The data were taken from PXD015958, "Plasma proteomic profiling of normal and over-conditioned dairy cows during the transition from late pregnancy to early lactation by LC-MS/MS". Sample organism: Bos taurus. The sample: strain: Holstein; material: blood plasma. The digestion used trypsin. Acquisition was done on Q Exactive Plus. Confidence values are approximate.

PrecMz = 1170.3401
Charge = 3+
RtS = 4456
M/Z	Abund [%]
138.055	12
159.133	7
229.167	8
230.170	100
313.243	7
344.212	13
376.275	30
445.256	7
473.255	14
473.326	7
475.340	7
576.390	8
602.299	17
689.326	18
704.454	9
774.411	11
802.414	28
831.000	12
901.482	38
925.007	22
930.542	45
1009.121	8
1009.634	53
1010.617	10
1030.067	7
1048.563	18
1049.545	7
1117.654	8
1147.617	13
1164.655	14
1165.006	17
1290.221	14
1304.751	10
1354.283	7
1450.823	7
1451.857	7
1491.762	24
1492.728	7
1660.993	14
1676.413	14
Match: [+229.1629]-NEESLVFVQTDK[+229.1629]PIYK[+229.1629]PEQTVK[+229.1629] (secure, 99%)
Modified residues: a TMT 6/10/11-plex tag on the N-terminus, a TMT 6/10/11-plex tag on K12, a TMT 6/10/11-plex tag on K16 and a TMT 6/10/11-plex tag on K22; Chemical formula: C149[13C]16H266N32[15N]4O46; Calculated mass: 3508.0000 Da; Matched intensity: 83%; Backbone bonds with an ion: 17 of 21; Species: Bos taurus
Assigned peaks:
230.170	whole tag
344.212	b1
376.275	y1
445.256	a2
473.255	b2
475.340	y2
576.390	y3
602.299	b3
689.326	b4
704.454	y4
774.411	a5
802.414	b5
831.000	y10(2+)
901.482	b6
925.007	b12(2+)
930.542	y6
1009.634	y11(2+)
1030.067	b14(2+)
1048.563	b7
1117.654	y13(2+)
1147.617	b8
1164.655	parent-NH3(3+)
1290.221	b16(2+)
1304.751	y16(2+)
1354.283	y17(2+)
1491.762	b11
1660.993	y10